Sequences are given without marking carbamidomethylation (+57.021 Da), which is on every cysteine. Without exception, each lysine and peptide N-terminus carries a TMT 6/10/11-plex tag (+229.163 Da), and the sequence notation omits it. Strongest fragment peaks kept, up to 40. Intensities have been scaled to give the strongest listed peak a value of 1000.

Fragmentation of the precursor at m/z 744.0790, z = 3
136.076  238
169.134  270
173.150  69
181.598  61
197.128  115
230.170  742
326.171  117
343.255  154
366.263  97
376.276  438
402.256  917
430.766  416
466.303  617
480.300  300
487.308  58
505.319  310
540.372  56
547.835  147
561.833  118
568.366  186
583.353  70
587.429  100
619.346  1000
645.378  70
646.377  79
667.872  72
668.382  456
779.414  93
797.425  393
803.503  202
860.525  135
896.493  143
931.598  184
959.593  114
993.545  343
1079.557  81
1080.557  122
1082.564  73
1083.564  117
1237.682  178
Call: KTDGVYDPVEYEK [secure]
Modified residues: only the fixed ones
Molecular formula: C93[13C]12H163N18[15N]3O31
Theoretical neutral mass: 2229.2137 Da
Mass error: +0.6 ppm
Matched intensity: 79%
Bonds covered: 11 of 12
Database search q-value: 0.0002
Protein: Alpha-aminoadipic semialdehyde synthase, mitochondrial (Aass, A2VCW9)
Observed mass: 2229.215 Da
Matched peaks:
136.076  238 "imm. Y"
169.134  270 "internal-PV-CO"
173.150  69 "?"
181.598  61 "?"
197.128  115 "internal-PV"
230.170  742 "intact tag"
326.171  117 "internal-PVE"
343.255  154 "?"
366.263  97 "?"
376.276  438 "y1"
402.256  917 "b3^2+"
430.766  416 "b4^2+"
466.303  617 "?"
480.300  300 "b5^2+"
487.308  58 "y2-H2O"
505.319  310 "y2"
540.372  56 "?"
547.835  147 "?"
561.833  118 "b6^2+"
568.366  186 "?"
583.353  70 "?"
587.429  100 "b1"
619.346  1000 "b7^2+"
645.378  70 "?"
646.377  79 "?"
667.872  72 "b8^2+"
668.382  456 "y3"
779.414  93 "y4-H2O"
797.425  393 "y4"
803.503  202 "b3"
860.525  135 "b4"
896.493  143 "y5"
931.598  184 "a5"
959.593  114 "b5"
993.545  343 "y6"
1079.557  81 "?"
1080.557  122 "?"
1082.564  73 "?"
1083.564  117 "?"
1237.682  178 "b7"

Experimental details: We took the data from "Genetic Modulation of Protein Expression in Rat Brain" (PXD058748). The biological source of the sample is Rattus norvegicus. Conditions of this sample: material: whole brain. Peptides were generated by digestion with trypsin. MS/MS on Orbitrap Fusion, fragmentation by HCD.